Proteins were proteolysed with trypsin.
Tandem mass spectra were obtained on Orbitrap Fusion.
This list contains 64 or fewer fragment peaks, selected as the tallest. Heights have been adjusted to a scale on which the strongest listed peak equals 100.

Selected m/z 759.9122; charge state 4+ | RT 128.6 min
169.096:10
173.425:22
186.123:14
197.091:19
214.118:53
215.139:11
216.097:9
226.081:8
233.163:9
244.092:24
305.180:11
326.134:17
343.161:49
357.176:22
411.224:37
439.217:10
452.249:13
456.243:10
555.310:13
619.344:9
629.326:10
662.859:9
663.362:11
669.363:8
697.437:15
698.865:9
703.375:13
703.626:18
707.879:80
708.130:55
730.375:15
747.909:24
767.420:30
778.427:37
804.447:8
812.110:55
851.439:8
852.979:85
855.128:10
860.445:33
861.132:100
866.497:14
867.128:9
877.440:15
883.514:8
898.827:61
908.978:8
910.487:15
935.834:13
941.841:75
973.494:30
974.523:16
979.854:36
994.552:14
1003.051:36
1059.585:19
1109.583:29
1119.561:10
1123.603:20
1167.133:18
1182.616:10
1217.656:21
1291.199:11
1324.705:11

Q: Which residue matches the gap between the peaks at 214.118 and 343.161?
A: The separation is 129.043, consistent with glutamate (E) at residue mass 129.043.

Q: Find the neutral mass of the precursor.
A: It is 3035.620 Da, since (m/z − 1.00728) × 4 gives that value.

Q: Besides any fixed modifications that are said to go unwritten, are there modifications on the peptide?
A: Modifications to report: none.

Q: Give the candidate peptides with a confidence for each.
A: VNELFTSGALGKDPLGLSKDQVTTLFSAK [firm, 99%]

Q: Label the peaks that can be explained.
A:
mz,ion
861.132,y(25)+++
852.979,y(16)++
941.841,y(27)+++
898.827,y(26)+++
812.110,y(24)+++
214.118,b(2)
343.161,b(3)
778.427,y(23)+++
979.854,y(28)+++
1003.051,y(19)++
767.420,y(7)
1109.583,y(10)
244.092,internal NE
747.909,y(14)++
357.176,internal NEL
1217.656,b(12)
197.091,b(2)-NH3
1059.585,y(20)++
1167.133,y(23)++
326.134,b(3)-NH3
910.487,y(17)++
186.123,a(2)
866.497,y(8)
994.552,y(9)
452.249,y(4)
1324.705,y(12)
215.139,internal TL
305.180,y(3)
1291.199,y(25)++
663.362,y(12)++ isotope
456.243,b(4)
439.217,b(4)-NH3
662.859,y(12)++
619.344,y(11)++
216.097,internal SGA
804.447,y(15)++
226.081,internal NE-H2O

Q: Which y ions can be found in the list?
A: y3, y4, y7, y8, y9, y10, y11, y12, y14, y15, y16, y17, y19, y20, y23, y24, y25, y26, y27 and y28.